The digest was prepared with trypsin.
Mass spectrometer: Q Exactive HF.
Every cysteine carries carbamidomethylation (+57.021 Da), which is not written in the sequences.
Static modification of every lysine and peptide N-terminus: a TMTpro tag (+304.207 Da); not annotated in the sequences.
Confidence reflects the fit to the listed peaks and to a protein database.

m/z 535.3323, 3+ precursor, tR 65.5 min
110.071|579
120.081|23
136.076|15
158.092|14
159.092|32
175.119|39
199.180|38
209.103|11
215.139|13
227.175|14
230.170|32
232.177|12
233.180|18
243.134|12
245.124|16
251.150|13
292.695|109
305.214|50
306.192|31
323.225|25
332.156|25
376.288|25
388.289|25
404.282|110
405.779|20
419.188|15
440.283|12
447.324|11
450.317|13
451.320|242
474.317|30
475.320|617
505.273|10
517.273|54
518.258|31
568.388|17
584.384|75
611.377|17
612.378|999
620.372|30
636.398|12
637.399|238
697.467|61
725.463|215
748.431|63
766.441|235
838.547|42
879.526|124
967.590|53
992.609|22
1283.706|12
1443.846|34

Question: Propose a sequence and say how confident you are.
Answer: VAHLIEWK
Probability correct: 99%

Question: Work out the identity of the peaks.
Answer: 110.071 imm. H | 159.092 imm. W | 199.180 internal LI-CO | 209.103 internal AH | 215.139 internal IE-CO | 227.175 internal LI | 243.134 internal IE | 251.150 internal HL | 305.214 whole tag | 376.288 a1 | 404.282 b1 | 447.324 a2 | 451.320 y1 | 475.320 b2 | 584.384 a3 | 612.378 b3 | 620.372 y2-NH3 | 637.399 y2 | 697.467 a4 | 725.463 b4 | 748.431 y3-H2O | 766.441 y3 | 838.547 b5 | 879.526 y4 | 967.590 b6 | 992.609 y5

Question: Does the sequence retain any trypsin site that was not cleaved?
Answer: Zero missed sites.

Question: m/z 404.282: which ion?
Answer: The m/z 404.282 peak is b1, meaning the first residue (V), charge 1+.